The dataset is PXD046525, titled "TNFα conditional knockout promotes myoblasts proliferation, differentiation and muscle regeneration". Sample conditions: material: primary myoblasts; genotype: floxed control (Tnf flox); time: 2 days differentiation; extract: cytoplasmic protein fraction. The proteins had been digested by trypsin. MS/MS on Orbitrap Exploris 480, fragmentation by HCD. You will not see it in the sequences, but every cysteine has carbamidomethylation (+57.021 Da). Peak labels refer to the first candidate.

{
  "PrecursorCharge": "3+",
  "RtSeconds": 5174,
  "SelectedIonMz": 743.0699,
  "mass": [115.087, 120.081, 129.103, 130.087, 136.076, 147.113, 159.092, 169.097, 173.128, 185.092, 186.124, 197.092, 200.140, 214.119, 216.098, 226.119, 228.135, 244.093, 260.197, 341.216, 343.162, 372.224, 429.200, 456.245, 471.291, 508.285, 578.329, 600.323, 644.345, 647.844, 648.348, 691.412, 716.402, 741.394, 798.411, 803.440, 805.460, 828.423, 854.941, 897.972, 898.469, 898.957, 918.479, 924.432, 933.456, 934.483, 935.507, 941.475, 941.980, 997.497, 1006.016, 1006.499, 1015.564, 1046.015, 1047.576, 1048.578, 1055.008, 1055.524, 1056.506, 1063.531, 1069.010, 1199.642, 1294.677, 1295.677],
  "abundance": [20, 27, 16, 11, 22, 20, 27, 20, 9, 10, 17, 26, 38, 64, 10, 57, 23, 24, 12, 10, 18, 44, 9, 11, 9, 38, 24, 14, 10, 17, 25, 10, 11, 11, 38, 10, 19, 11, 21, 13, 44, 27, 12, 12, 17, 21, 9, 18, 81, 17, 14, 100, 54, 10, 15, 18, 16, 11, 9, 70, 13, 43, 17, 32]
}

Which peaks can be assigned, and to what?
Imm-F 120.081, y1-H2O 129.103, y1-NH3 130.087, Imm-Y 136.076, y1 147.113, a2 200.140, b2 228.135, b3 341.216, y3 372.224, b4 456.245, y4 471.291, y9(2+) 508.285, y11(2+) 600.323, PGLNYV internal 644.345, b6 716.402, b7 803.440, y9 1015.564, y11 1199.642

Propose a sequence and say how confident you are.
NLLDLFSPQPSPGLNYVPQK
Conf.: strong

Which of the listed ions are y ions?
y1, y3, y4, y9 and y11.

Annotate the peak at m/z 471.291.
It is y4 at m/z 471.291: the last 4 residues (VPQK), charge 1+.

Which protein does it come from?
ADP-ribosylation factor-binding protein GGA2 (Gga2, Q6P5E6), residues 408 to 427.

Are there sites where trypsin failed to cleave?
Zero missed sites.